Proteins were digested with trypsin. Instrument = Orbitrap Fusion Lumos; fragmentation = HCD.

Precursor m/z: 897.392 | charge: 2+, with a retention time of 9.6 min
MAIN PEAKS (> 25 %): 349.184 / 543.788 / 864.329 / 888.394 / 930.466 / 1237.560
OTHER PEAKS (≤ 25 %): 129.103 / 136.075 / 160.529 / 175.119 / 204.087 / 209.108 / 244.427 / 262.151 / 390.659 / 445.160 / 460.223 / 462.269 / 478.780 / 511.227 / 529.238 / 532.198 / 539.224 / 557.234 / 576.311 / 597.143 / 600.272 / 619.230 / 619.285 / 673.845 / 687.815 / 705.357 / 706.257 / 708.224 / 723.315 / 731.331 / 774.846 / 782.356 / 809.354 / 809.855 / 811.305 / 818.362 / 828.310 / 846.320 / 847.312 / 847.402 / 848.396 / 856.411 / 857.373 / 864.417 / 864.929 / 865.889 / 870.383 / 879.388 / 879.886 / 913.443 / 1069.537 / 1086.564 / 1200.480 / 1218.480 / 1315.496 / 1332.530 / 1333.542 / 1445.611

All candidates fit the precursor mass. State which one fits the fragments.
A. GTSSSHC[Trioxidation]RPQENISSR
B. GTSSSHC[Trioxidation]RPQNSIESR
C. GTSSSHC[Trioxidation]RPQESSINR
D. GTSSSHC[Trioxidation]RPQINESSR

A, GTSSSHC[Trioxidation]RPQENISSR.

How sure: 0.90
Interpreted peaks: 175.119 (y1); 262.151 (y2); 349.184 (y3); 445.160 (internal HC[Trioxidation]R); 462.269 (y4); 529.238 (a6); 532.198 (internal SHC[Trioxidation]R); 539.224 (b6-H2O); 543.788 (y9++); 557.234 (b6); 576.311 (y5); 619.285 (y10++); 687.815 (y11++); 705.357 (y6); 708.224 (b7); 723.315 (b13++); 731.331 (y12++); 774.846 (y13++); 809.354 (y14-H2O++); 809.855 (y14-NH3++); 818.362 (y14++); 846.320 (b8-H2O); 864.329 (b8); 888.394 (prec-H2O++); 913.443 (y8-NH3); 930.466 (y8); 1069.537 (y9-NH3); 1086.564 (y9); 1200.480 (b11-H2O); 1218.480 (b11); 1237.560 (y10); 1315.496 (b12-NH3); 1332.530 (b12); 1333.542 (b12 iso1); 1445.611 (b13)